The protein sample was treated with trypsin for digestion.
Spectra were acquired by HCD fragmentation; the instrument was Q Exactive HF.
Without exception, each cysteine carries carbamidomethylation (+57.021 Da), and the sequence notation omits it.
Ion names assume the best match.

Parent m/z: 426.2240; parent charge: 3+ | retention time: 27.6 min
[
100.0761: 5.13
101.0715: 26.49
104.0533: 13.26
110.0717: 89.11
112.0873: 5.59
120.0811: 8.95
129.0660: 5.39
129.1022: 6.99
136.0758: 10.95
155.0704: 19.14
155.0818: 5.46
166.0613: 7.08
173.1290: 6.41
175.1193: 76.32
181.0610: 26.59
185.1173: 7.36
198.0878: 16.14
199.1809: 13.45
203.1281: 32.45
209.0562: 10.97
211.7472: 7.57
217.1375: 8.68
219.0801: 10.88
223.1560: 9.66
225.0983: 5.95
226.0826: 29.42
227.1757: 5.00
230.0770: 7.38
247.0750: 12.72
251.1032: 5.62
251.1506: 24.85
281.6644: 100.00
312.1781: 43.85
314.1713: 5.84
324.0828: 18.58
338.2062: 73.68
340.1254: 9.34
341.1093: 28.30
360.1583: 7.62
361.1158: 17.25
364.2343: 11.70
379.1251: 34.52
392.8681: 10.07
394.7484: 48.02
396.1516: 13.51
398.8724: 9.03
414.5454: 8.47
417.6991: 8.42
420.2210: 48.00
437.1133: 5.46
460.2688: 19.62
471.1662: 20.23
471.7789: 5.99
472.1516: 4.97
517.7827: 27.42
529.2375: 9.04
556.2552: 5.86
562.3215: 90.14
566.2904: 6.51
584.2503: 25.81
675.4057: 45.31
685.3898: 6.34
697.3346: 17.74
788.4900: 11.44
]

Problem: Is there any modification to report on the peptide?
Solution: No, none.

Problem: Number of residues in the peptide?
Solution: 10 residues.

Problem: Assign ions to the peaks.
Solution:
ion	m/z
y1 +R	175.1193
y2 +H	312.1781
y4 +HL	562.3215
y4^2	281.6644
y5 +L	675.4057
y5^2	338.2062
y6 +I	788.4900
y6^2	394.7484
y7^2 +M	460.2688
y8^2 +D	517.7827
y9-17^2	566.2904
b2-18	225.0983
b2-17	226.0826
b3-18	340.1254
b3-17	341.1093
b4-18	471.1662
b4-17	472.1516
b5-18	584.2503
b6-18	697.3346
b7-18^2	417.6991
a1	101.0715
precursor-18^3	420.2210
IL-28 internal	199.1809
DM-28 internal	219.0801
LH-28 internal	223.1560
IL internal	227.1757
ND internal	230.0770
DM internal	247.0750
LH internal	251.1506
DMI internal	360.1583
NDM internal	361.1158
ILH internal	364.2343
imm. M	104.0533
imm. H	110.0717
imm. R-17	112.0873

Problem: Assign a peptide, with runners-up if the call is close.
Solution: {"QNDMILHLHR": "very strong"}

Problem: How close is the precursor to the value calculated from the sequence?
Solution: Taking 426.2242 as the calculated m/z, the error equals -0.4 ppm.

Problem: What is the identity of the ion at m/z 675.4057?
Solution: m/z 675.4057 corresponds to y5, i.e. the last 5 residues (LHLHR), charge 1+.

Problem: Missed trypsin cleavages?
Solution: Zero.